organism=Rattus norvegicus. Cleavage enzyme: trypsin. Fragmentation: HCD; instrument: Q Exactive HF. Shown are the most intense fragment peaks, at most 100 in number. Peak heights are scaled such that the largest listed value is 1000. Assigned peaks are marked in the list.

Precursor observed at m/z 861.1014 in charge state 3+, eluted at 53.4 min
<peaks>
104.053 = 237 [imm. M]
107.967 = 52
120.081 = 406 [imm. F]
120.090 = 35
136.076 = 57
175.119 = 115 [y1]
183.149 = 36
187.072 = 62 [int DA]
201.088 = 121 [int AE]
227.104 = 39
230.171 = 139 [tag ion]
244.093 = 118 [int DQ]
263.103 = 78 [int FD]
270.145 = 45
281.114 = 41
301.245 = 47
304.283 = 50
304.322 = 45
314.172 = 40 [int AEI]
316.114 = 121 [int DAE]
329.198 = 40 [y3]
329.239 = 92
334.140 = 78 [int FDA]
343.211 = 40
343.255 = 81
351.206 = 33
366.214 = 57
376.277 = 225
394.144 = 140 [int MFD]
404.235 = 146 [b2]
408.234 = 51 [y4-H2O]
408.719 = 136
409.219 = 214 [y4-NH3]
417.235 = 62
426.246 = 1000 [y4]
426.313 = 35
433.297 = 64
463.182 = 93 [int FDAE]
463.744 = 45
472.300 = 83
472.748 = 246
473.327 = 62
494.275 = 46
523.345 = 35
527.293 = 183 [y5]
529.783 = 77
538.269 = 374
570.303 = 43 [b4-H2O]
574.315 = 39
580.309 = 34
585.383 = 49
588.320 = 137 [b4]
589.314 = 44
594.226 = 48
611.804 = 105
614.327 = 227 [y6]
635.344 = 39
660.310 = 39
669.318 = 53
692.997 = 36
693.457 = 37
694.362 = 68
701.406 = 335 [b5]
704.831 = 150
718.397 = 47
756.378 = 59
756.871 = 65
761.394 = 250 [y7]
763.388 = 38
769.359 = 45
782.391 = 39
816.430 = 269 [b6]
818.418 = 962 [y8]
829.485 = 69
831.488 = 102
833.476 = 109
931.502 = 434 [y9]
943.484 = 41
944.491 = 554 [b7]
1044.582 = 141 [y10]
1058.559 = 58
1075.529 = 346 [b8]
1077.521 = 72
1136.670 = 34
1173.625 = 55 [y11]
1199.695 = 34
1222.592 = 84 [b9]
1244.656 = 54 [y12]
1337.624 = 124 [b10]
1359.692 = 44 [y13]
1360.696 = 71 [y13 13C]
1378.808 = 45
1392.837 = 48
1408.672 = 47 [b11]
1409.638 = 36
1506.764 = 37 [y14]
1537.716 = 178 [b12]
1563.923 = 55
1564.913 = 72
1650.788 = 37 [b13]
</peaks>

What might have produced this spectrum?
(tmt)-SSPSLDQMFDAEILGFSTPPGR [99%]

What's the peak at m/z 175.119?
For m/z 175.119, the assignment is y1: the last residue (R), charge 1+.

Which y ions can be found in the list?
y1, y3, y4, y5, y6, y7, y8, y9, y10, y11, y12, y13 and y14.